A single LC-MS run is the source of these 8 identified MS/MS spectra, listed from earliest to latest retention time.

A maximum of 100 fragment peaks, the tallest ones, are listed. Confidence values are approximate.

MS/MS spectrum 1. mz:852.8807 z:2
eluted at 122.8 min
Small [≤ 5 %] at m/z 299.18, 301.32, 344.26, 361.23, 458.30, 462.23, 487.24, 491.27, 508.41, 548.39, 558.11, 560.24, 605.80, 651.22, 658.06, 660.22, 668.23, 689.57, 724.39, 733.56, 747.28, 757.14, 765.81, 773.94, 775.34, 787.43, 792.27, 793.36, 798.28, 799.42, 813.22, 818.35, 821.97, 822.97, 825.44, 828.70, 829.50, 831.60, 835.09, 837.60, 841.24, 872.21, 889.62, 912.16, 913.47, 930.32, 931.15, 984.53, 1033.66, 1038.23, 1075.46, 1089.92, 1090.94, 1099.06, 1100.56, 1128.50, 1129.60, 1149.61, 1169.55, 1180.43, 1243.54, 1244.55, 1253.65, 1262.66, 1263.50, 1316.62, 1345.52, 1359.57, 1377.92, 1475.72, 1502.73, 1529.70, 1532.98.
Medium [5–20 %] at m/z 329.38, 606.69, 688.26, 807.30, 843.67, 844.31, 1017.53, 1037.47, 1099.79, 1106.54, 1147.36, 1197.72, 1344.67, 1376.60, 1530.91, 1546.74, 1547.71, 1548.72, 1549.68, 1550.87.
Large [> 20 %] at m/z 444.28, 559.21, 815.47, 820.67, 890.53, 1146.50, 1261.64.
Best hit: (+229.16)-VDDESDFC(+57.02)FWR (99%)
Mods: a TMT 6/10/11-plex tag on the N-terminus and carbamidomethylation on C8
Chemical formula: C73[13C]4H106N17[15N]O24S
Precursor mass error: +0.9 ppm
Cleavages seen: 10 of 10
From protein: PAS domain S-box protein (PAPYR_6182, A0ABQ8UHE1)
What each peak is: a1 (301.32) | b1 (329.38) | y2-NH3 (344.26) | b2 (444.28) | y3-NH3 (491.27) | y3 (508.41) | b3 (559.21) | b3 M+1 (560.24) | y4 (668.23) | b4 (688.26) | b5 (775.34) | y5 (815.47) | p-H2O++ (844.31) | b6 (890.53) | y7 (1017.53) | b7 (1037.47) | y8-H2O (1128.50) | y8 (1146.50) | y8 M+1 (1147.36) | b8 (1197.72) | y9-H2O (1243.54) | y9 (1261.64) | y9 M+1 (1262.66) | a9 (1316.62) | b9 (1344.67) | b9 M+1 (1345.52) | y10 (1376.60) | a10 (1502.73) | b10 (1530.91)

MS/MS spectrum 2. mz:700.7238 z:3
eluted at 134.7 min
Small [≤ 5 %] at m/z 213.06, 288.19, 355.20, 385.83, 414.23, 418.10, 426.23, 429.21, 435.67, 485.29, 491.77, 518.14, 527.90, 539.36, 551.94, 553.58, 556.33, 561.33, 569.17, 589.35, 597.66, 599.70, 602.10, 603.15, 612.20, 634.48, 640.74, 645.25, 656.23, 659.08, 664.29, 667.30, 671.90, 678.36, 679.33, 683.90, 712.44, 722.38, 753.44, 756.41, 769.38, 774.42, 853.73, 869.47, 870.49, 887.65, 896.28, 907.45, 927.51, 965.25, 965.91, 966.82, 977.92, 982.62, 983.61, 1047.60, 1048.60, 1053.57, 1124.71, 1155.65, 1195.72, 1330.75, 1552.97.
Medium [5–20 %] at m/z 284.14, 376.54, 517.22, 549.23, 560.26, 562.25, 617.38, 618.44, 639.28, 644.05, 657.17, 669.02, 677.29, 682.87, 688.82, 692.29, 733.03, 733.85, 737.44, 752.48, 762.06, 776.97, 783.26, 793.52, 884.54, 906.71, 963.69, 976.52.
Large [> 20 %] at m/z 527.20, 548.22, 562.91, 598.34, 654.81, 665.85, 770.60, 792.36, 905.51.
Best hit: (+229.16)-ALAATLPDAAALDEPYLR (99%)
Mods: a TMT 6/10/11-plex tag on the N-terminus
Chemical formula: C92[13C]4H155N22[15N]O29
Precursor mass error: +1.4 ppm
Cleavages seen: 10 of 17
From protein: Ubiquitin-activating enzyme E1 1 (PAPYR_3168, A0ABQ8UUX3)
What each peak is: b9++ (527.20) | y4 (548.22) | y4 M+1 (549.23) | b4 (556.33) | b10++ (562.91) | b11-H2O++ (589.35) | b11++ (598.34) | y11++ (617.38) | b5-H2O (639.28) | b12++ (654.81) | y12++ (665.85) | y5 (677.29) | y5 M+1 (678.36) | b13++ (712.44) | b6-H2O (752.48) | b6-H2O M+1 (753.44) | b6 (770.60) | y6-H2O (774.42) | b14++ (776.97) | y6 (792.36) | y6 M+1 (793.52) | y7 (905.51) | b17++ (963.69) | y8 (976.52) | y9 (1047.60) | y9 M+1 (1048.60) | b9 (1053.57) | b10 (1124.71) | b11 (1195.72) | y12 (1330.75)

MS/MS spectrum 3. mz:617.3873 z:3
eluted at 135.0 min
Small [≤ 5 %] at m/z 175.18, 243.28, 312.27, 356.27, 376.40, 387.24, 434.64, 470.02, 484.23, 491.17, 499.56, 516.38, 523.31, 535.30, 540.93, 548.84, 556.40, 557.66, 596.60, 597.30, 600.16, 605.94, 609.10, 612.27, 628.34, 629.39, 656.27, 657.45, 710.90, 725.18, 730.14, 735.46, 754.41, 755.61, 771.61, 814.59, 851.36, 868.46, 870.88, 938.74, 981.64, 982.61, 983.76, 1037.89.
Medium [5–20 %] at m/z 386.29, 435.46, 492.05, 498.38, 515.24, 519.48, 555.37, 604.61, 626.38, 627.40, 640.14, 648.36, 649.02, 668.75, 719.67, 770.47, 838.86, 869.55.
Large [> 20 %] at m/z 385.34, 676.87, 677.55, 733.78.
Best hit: (+229.16)-GVTGLIVLNQAGIPIR (99%)
Mods: a TMT 6/10/11-plex tag on the N-terminus
Chemical formula: C81[13C]4H149N22[15N]O22
Precursor mass error: +2.6 ppm
Cleavages seen: 10 of 15
From protein: Dynein light chain roadblock (PAPYR_4000, A0ABQ8URF1)
What each peak is: y1 (175.18) | y3 (385.34) | b8++ (492.05) | y4 (498.38) | y4 M+1 (499.56) | y10++ (540.93) | y5 (555.37) | y5 M+1 (556.40) | y6 (626.38) | b11++ (648.36) | b5 (657.45) | b12++ (676.87) | b13++ (733.78) | y7 (754.41) | y7 M+1 (755.61) | b6 (770.47) | b6 M+1 (771.61) | b15++ (838.86) | y8 (868.46) | b7 (869.55) | b8 (982.61) | b8 M+1 (983.76)

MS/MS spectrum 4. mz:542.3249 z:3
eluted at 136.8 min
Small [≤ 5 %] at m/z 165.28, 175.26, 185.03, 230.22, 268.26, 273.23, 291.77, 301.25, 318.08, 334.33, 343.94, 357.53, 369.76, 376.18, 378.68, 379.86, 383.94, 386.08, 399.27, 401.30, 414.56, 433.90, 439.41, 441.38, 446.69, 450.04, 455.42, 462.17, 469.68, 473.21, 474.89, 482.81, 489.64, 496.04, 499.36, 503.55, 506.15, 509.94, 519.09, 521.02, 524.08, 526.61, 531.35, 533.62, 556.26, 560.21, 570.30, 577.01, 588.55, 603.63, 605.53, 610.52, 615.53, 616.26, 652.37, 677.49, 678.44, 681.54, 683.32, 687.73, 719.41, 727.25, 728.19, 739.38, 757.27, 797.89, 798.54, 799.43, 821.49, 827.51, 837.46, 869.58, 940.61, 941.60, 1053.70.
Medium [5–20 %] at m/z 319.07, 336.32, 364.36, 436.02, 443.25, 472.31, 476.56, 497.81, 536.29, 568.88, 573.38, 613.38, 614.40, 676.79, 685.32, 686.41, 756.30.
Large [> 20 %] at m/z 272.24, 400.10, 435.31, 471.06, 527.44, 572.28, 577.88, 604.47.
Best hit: (+229.16)-ALAELAAAITAQPR (99%)
Mods: a TMT 6/10/11-plex tag on the N-terminus
Chemical formula: C69[13C]4H126N19[15N]O21
Precursor mass error: +1.1 ppm
Cleavages seen: 9 of 13
From protein: Myotubularin-related protein 2 (PAPYR_3456, A0ABQ8UMM0)
What each peak is: y2 (272.24) | b1 (301.25) | y7++ (378.68) | y3 (400.10) | y3 M+1 (401.30) | b7++ (435.31) | y4 or b8++ (471.06) | b9++ (527.44) | b10-H2O++ (568.88) | y5 (572.28) | y5 M+1 (573.38) | b10++ (577.88) | b11-H2O++ (604.47) | b11++ (613.38) | y6 (685.32) | y6 M+1 (686.41) | b5 (727.25) | b5 M+1 (728.19) | y7 (756.30) | y7 M+1 (757.27) | b6 (798.54) | b6 M+1 (799.43) | y8 (827.51) | b7 (869.58) | b8 (940.61) | b8 M+1 (941.60) | b9 (1053.70)

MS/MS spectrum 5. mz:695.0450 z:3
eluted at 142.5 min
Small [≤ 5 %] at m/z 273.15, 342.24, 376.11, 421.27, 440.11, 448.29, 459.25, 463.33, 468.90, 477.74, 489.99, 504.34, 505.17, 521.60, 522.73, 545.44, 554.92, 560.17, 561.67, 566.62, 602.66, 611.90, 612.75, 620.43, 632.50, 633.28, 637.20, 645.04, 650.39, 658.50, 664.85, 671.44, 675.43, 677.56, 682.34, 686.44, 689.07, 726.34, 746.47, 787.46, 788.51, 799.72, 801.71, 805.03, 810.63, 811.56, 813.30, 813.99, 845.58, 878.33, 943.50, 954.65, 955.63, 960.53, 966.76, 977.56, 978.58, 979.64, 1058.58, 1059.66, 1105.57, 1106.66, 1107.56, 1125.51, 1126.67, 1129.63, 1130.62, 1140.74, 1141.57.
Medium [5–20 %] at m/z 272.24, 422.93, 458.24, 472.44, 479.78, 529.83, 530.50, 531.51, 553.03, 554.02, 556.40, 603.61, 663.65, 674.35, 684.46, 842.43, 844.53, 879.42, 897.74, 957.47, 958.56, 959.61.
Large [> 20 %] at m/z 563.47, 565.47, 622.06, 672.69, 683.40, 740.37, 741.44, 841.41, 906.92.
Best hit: (+229.16)-FAPELGVDALTGPQWPR (99%)
Mods: a TMT 6/10/11-plex tag on the N-terminus
Chemical formula: C94[13C]4H148N23[15N]O26
Precursor mass error: +1.5 ppm
Cleavages seen: 12 of 16
From protein: F-box domain-containing protein (PAPYR_1809, A0ABQ8UY73)
What each peak is: y2 (272.24) | b2 (448.29) | y3 (458.24) | y3 M+1 (459.25) | b7++ (472.44) | y8++ (477.74) | b8++ (529.83) | b9++ (565.47) | y11++ (620.43) | b10++ (622.06) | b11-H2O++ (663.65) | b11++ (672.69) | b4 (674.35) | b4 M+1 (675.43) | y5 (683.40) | y5 M+1 (684.46) | y6 (740.37) | y6 M+1 (741.44) | b5 (787.46) | b5 M+1 (788.51) | y7 (841.41) | y7 M+1 (842.43) | b6 (844.53) | b6 M+1 (845.58) | b15++ (906.92) | b7 (943.50) | b8 (1058.58) | b8 M+1 (1059.66) | b9 (1129.63) | b9 M+1 (1130.62)

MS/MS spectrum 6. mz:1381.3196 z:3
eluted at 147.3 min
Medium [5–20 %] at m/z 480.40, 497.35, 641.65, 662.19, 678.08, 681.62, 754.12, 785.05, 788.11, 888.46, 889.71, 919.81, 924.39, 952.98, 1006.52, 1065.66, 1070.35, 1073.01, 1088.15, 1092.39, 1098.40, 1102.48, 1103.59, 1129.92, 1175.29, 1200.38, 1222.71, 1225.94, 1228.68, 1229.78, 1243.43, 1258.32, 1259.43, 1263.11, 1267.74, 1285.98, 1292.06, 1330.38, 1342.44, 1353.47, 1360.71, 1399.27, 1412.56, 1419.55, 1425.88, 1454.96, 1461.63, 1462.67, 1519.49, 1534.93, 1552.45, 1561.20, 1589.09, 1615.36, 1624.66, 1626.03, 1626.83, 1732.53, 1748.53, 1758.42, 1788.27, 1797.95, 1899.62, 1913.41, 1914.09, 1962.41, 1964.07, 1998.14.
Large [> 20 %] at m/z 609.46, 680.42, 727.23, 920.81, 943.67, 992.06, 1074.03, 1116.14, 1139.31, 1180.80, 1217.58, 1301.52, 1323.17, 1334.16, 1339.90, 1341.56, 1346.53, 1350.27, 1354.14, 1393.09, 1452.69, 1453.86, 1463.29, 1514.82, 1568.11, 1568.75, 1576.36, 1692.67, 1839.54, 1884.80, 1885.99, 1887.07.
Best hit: (+229.16)-HLEAPFSQTVIDQTGSGM(+15.99)IPYYDEDLSC(+57.02)LYFGSR (90%)
Mods: a TMT 6/10/11-plex tag on the N-terminus, oxidation on M18 and carbamidomethylation on C28
Chemical formula: C181[13C]4H274N43[15N]O60S2
Precursor mass error: +2.0 ppm
Cleavages seen: 11 of 33
From protein: Coronin (PAPYR_8225, A0ABQ8UB24)
What each peak is: b2 (480.40) | b3 or y10++ (609.46) | b4 (680.42) | b6 (924.39) | y17++ or b18++ (1073.01) | y9 (1102.48) | b19++ (1129.92) | y10 (1217.58) | b9-H2O (1222.71) | b10 (1339.90) | b22++ (1341.56) | y11 (1346.53) | b11 (1452.69) | b11 M+1 (1453.86) | y12 (1461.63) | b24++ (1463.29) | b12 or b26-H2O++ (1568.11) | y13 (1624.66) | b29-H2O++ (1748.53) | y15 (1884.80) | b17 or y16 (1998.14)

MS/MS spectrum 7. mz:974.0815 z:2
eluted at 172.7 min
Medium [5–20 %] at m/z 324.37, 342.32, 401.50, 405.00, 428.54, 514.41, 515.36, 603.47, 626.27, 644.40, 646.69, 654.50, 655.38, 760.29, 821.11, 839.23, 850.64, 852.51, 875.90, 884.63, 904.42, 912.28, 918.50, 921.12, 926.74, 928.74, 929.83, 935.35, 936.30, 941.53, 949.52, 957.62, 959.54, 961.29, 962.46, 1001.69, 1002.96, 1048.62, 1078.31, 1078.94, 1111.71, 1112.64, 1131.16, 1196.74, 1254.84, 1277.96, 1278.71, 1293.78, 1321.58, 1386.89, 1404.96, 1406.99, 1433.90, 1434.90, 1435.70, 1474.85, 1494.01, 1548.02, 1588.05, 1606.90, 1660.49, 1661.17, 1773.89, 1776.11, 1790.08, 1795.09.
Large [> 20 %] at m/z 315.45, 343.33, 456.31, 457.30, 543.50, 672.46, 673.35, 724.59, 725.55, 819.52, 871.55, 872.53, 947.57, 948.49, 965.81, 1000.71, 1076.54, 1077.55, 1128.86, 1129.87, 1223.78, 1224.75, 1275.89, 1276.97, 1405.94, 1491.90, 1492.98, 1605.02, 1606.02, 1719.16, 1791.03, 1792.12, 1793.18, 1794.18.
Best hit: (+229.16)-LISEFQEFPIILIR (99%)
Mods: a TMT 6/10/11-plex tag on the N-terminus
Chemical formula: C91[13C]4H152N19[15N]O23
Precursor mass error: +2.1 ppm
Cleavages seen: 10 of 13
From protein: Spindle assembly abnormal protein 6 (PAPYR_1052, A0ABQ8UTF6)
What each peak is: a1 (315.45) | b1 (343.33) | y3 (401.50) | a2 (428.54) | b2 (456.31) | y4 (514.41) | a3 (515.36) | b3 (543.50) | a4 (644.40) | b4-H2O (654.50) | b4 (672.46) | b4 M+1 (673.35) | y6 (724.59) | y6 M+1 (725.55) | b5 (819.52) | y7 (871.55) | b6 (947.57) | b6 M+1 (948.49) | y8 (1000.71) | y8 M+1 (1001.69) | a7 (1048.62) | b7 (1076.54) | y9-NH3 (1111.71) | y9 (1128.86) | y9 M+1 (1129.87) | b8 (1223.78) | y10 (1275.89) | y11-H2O (1386.89) | y11 (1404.96) | b10 (1433.90) | y12-NH3 (1474.85) | y12 (1491.90) | y13-NH3 (1588.05) | y13 (1605.02)

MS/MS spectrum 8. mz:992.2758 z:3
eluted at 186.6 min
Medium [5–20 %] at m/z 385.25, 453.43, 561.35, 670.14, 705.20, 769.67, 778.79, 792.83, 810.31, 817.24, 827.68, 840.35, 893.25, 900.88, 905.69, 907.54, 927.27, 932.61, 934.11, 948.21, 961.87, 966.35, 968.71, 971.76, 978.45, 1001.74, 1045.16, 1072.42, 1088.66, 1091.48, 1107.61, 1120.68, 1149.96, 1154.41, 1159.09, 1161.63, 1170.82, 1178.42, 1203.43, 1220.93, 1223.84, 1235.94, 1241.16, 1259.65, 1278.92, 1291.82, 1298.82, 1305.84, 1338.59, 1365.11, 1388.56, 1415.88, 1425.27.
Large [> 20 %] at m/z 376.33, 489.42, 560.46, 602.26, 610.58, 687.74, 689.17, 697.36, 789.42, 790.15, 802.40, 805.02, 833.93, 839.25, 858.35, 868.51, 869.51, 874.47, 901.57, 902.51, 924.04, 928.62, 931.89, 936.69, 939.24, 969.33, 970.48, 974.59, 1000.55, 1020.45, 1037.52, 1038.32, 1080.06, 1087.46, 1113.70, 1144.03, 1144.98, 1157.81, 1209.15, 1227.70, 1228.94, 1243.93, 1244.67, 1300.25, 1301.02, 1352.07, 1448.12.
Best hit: (+229.16)-AIAGNIVPAIAATNAVAGGLVVIEAIK(+229.16) (99%)
Mods: a TMT 6/10/11-plex tag on the N-terminus and a TMT 6/10/11-plex tag on K27
Chemical formula: C130[13C]8H238N32[15N]2O37
Precursor mass error: +2.0 ppm
Cleavages seen: 14 of 26
From protein: SUMO-activating enzyme subunit uba-2 (PAPYR_766, A0ABQ8UUE8)
What each peak is: y1 (376.33) | y2 (489.42) | y3 (560.46) | y3 M+1 (561.35) | b15++ (789.42) | y5 (802.40) | b16++ (839.25) | b7 (868.51) | b7 M+1 (869.51) | b17++ (874.47) | y6 (901.57) | b19++ (931.89) | y18++ (970.48) | y7 (1000.55) | y7 M+1 (1001.74) | b21++ (1037.52) | b22++ (1087.46) | y8 (1113.70) | b23++ (1144.03) | y9 (1170.82) | y10 (1227.70) | b25++ (1243.93) | y11 (1298.82) | b26++ (1300.25)

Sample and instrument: The sample derives from Paratrimastix pyriformis. Sample conditions: material: cells; tmt channels: differential centrifugation subcellular fractions (LOPIT). Protease for the digest: trypsin. MS/MS on Orbitrap Fusion, fragmentation by CID. MS2 resolution: low (0.5 m/z tolerance).